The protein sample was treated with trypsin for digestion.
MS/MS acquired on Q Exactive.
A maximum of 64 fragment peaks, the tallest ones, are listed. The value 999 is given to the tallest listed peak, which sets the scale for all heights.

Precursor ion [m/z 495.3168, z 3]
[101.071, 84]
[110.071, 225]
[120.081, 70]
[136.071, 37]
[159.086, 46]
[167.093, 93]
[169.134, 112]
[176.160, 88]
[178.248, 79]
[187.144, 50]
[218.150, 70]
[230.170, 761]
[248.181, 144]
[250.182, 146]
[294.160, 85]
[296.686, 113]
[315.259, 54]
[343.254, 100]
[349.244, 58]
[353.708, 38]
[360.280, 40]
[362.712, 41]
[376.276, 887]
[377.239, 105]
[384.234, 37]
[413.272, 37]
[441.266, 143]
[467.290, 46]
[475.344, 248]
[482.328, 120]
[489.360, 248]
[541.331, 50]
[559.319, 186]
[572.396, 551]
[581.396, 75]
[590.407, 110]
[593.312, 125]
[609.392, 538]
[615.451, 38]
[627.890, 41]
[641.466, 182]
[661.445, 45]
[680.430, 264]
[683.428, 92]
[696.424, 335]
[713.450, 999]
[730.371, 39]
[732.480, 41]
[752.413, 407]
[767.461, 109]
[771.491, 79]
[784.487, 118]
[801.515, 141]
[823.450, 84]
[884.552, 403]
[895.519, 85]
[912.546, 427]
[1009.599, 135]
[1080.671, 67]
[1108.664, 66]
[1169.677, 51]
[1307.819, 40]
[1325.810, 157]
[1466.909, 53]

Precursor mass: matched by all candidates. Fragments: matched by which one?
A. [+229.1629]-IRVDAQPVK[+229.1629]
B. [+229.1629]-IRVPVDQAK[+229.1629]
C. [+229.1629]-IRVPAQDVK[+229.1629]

It is A, [+229.1629]-IRVDAQPVK[+229.1629]. The matched b and y ions number 11 for A, 4 for B and 6 for C.

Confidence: near certain
Labelled peaks:
713.450 → b4+
376.276 → y1+
230.170 → cleaved tag
572.396 → y3+
912.546 → b6+
884.552 → a6+
696.424 → b4-NH3+
475.344 → y2+
250.182 → b2++
1009.599 → b7+
482.328 → b2-NH3+
784.487 → b5+
767.461 → b5-NH3+
343.254 → b1+
683.428 → y4-NH3+
895.519 → b6-NH3+
101.071 → Imm-Q
771.491 → y5+
581.396 → b3-NH3+
1080.671 → a8+
1108.664 → b8+
315.259 → a1+
384.234 → b5-NH3++